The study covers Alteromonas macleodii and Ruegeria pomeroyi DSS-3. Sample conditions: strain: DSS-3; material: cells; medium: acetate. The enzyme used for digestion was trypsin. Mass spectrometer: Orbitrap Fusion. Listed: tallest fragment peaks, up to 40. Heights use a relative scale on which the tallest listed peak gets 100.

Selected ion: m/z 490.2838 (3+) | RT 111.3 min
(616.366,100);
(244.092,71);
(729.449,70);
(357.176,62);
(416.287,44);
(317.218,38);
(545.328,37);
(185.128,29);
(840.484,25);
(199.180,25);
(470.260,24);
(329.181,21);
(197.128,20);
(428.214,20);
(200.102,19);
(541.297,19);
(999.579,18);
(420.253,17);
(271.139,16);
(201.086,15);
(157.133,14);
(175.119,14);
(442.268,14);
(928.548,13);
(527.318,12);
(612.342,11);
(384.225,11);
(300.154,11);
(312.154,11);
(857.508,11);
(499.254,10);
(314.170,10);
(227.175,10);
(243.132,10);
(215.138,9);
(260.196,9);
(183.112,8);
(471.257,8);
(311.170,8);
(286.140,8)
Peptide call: GGEIIAAQLAEVGIK
Estimated confidence: 99%
Alternatives: none
Mods: none
Molecular formula: C65H113N17O21
Monoisotopic mass: 1467.8297 Da
Explained intensity: 88%
Cleavages seen: 11 of 14
Source protein: Peptide/opine/nickel uptake family ABC transporter, periplasmic substrate-binding protein (SPO0101, Q5LWP6)
Protein positions: 360-374
Ion assignments:
m/z 157.133: internal IA-CO
m/z 185.128: internal IA
m/z 199.180: internal II-CO
m/z 200.102: internal AQ
m/z 201.086: internal AE
m/z 215.138: internal EI-CO
m/z 227.175: internal II
m/z 243.132: internal EI
m/z 244.092: b3
m/z 260.196: y2
m/z 271.139: internal AAQ
m/z 286.140: internal EVG
m/z 300.154: internal GEI
m/z 314.170: internal LAE
m/z 317.218: y3
m/z 329.181: a4
m/z 357.176: b4
m/z 384.225: internal IAAQ
m/z 416.287: y4
m/z 420.253: y8-H2O(2+)
m/z 442.268: a5
m/z 470.260: b5
m/z 527.318: y5-H2O
m/z 541.297: b6
m/z 545.328: y5
m/z 616.366: y6
m/z 729.449: y7
m/z 840.484: y8-NH3
m/z 857.508: y8
m/z 928.548: y9
m/z 999.579: y10